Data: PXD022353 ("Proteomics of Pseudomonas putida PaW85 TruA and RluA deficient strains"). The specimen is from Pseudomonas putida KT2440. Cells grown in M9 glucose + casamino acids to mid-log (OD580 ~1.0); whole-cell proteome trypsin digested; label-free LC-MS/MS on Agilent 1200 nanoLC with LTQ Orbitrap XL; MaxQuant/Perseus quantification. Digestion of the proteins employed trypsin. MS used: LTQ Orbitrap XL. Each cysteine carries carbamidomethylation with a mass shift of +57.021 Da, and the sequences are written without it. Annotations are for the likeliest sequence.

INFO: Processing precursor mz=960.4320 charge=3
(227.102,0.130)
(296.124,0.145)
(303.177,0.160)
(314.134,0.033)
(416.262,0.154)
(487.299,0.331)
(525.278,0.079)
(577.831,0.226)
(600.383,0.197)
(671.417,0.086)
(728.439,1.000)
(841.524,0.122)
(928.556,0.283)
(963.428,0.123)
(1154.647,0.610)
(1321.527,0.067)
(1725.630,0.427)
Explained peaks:
| m/z | ion |
|---|---|
| 303.18 | y3 +AGR |
| 416.26 | y4 +L |
| 487.30 | y5 +A |
| 600.38 | y6 +I |
| 671.42 | y7 +A |
| 728.44 | y8 +G |
| 841.52 | y9 +L |
| 928.56 | y10 +S |
| 1154.65 | y12 +PE |
| 577.83 | y12++ |
| 525.28 | b4 |
| 963.43 | b7 +CFM |
| 1321.53 | b11 |
| 1725.63 | b14 +CDE |
| 227.10 | int(EP) |
| 296.12 | int(PES-H2O) |
| 314.13 | int(PES) |
Likeliest peptide: [Gln->pyro-Glu]-QKVWCFMGDGECDEPESLGAIALAGR
Match probability: 90%
Monoisotopic mass: 2878.2724 Da | Error: +0.6 ppm | Matched intensity: 100% | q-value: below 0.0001 | From protein: Pyruvate dehydrogenase E1 component (aceE, Q88QZ5) | Position in protein: 217-242 | Observed mass: 2878.274 Da | Order taken from the database: Q1-W4, C5-M7, G8-E11, C12-E14, P15-E16, A24-R26